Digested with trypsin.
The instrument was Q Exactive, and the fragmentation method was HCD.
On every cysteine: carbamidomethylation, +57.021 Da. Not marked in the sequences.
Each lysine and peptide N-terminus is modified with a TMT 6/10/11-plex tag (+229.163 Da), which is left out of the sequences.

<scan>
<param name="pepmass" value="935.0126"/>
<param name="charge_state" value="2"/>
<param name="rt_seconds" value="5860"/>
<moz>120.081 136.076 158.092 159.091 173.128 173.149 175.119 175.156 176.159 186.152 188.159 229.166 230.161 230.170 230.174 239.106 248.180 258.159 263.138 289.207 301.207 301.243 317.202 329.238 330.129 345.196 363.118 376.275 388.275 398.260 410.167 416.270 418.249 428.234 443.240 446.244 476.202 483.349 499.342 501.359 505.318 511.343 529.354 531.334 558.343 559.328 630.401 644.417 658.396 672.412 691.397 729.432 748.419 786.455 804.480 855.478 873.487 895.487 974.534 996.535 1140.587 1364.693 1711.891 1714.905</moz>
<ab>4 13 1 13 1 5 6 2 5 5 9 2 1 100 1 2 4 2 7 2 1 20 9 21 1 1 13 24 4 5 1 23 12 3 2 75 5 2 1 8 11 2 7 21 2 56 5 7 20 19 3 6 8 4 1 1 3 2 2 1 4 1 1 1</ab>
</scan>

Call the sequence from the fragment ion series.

Precursor record: m/z 935.0126 | charge 2+ | neutral mass 1868.011 Da.

y series | from C-terminus | start H2O + H+ (19.018):
y1 376.275: +357.257 = K(+229.16)
y2 505.318: +129.043 = E
y3 691.397: +186.079 = W
y4 748.419: +57.022 = G
y5 895.487: +147.068 = F
y6 996.535: +101.048 = T
y8 1140.587: +144.052 = tentatively G + S, order unknown
How far from the last y ion to MH+? 728.43 = a gap that this step does not resolve

Reading the b ions from the N-terminus, with a proton (1.007) as the start:
b1 329.238: +328.231 = V with the terminal +229.16
b2 416.270: +87.032 = S
b3 529.354: +113.084 = L/I
b4 658.396: +129.042 = E
b5 729.432: +71.036 = A
b6 786.455: +57.023 = G
b7 873.487: +87.032 = S
b8 974.534: +101.047 = T
b(n) 1364.693: +390.159 = a gap that this step does not resolve
From the last b ion to the whole peptide (MH+, less water): 486.31 = tentatively E + K(+229.16), order unknown

Match = VSIEAGSTFGWEK, mass (calc.) = 1868.009 Da. The mass differences alone cannot distinguish L from I.

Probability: 99%
Ion assignments: cleaved tag (230.17), y1 (376.28), b2 (416.27), b1 (329.24), a1 (301.24), b4 (658.40), W immonium (159.09), y2 (505.32), y4 (748.42), a3 (501.36), b3 (529.35), b5 (729.43), b2-H2O (398.26), a4 (630.40), F immonium (120.08), b6 (786.46), a2 (388.28), y8 (1140.59), y3 (691.40), b7 (873.49), b8 (974.53), y5 (895.49), b3-H2O (511.34), b11 (1364.69), y6 (996.54), b7-H2O (855.48)